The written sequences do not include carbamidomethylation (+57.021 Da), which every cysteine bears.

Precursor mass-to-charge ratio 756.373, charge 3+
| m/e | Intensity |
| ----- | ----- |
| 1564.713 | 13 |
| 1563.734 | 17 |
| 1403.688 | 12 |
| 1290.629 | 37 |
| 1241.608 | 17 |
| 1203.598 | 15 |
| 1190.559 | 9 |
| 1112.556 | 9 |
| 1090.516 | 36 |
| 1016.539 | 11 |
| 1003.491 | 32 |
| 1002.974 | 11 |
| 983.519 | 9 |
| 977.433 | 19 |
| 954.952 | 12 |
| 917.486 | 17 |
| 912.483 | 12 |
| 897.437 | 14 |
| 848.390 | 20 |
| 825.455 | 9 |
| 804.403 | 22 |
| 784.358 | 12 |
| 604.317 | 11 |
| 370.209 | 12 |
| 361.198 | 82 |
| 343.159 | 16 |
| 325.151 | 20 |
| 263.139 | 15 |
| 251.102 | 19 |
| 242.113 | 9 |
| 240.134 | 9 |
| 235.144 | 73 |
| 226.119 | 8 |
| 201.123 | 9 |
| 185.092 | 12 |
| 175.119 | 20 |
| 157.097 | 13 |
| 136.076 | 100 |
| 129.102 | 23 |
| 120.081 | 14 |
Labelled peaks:
136.08	Y immonium
157.10	internal PS-CO
175.12	y1
185.09	internal PS
201.12	internal TV
235.14	a2
242.11	internal PSG
263.14	b2
343.16	internal PSGT
361.20	y2
604.32	y4
848.39	y6
977.43	y7
1090.52	y8
1203.60	y9
1290.63	y10
1563.73	y12
Proposed sequence: VYPSGTVCLSILEEDKDWR (0.99)
Formula: C100H155N25O33S; Monoisotopic mass: 2266.0940 Da; Intensity explained: 61%; Backbone bonds with an ion: 10 of 18; Source protein: SUMO-conjugating enzyme UBC9 (UBE2I, P63279); Position in protein: 86-104; Observed mass: 2266.097 Da; Order not shown by the fragments: V1-Y2, P3-V7, C8-L9, E14-D15, K16-D17

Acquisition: The sample material stems from Homo sapiens. Experimental condition: clinical group: histologically normal; time: adult; material: B cells; extract: basic reversed-phase peptide fractionation; method: basic reversed-phase fractionation, LTQ Orbitrap Elite; fraction: 16. Spectra were acquired by HCD fragmentation.